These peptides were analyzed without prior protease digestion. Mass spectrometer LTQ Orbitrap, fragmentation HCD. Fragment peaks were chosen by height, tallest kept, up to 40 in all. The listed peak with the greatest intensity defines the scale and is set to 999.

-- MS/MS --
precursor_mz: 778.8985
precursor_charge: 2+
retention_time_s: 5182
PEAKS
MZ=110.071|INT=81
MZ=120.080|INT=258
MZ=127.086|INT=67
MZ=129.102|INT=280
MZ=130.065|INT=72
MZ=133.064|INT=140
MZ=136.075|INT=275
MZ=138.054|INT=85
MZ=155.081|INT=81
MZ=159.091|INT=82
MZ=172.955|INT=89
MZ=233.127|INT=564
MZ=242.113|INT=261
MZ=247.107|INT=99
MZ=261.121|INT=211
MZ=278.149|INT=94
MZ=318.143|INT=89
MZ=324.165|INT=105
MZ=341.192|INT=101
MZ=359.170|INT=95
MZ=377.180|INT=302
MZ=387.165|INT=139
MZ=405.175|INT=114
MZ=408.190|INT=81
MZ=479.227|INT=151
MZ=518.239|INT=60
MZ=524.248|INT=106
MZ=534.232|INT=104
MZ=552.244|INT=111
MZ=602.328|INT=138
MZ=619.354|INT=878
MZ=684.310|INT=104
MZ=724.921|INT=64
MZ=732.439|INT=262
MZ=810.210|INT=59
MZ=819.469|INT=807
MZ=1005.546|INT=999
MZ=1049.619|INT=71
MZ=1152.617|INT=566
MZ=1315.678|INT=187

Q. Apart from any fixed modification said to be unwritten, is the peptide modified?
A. No.

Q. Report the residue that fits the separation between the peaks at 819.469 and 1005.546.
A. The separation is 186.077, consistent with tryptophan (W) at residue mass 186.079.

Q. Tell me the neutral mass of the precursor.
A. 1555.782 Da, the result of (m/z minus 1.00728) times 2.

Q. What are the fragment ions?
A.
- y8, 1005.546
- y5, 619.354
- y7, 819.469
- y9, 1152.617
- int. PY-CO, 233.127
- a4, 377.180
- Y immonium, 136.075
- y6, 732.439
- b3, 242.113
- F immonium, 120.080
- int. PY, 261.121
- y10, 1315.678
- b4-H2O, 387.165
- y5-NH3, 602.328
- b4, 405.175
- b5, 552.244
- a5, 524.248
- b5-H2O, 534.232
- int. PSR, 341.192
- int. GPY, 318.143
- W immonium, 159.091
- int. GP, 155.081
- int. PYF, 408.190
- int. GP-CO, 127.086

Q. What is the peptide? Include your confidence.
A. {"SGPYFWSLPSRFL": "99%"}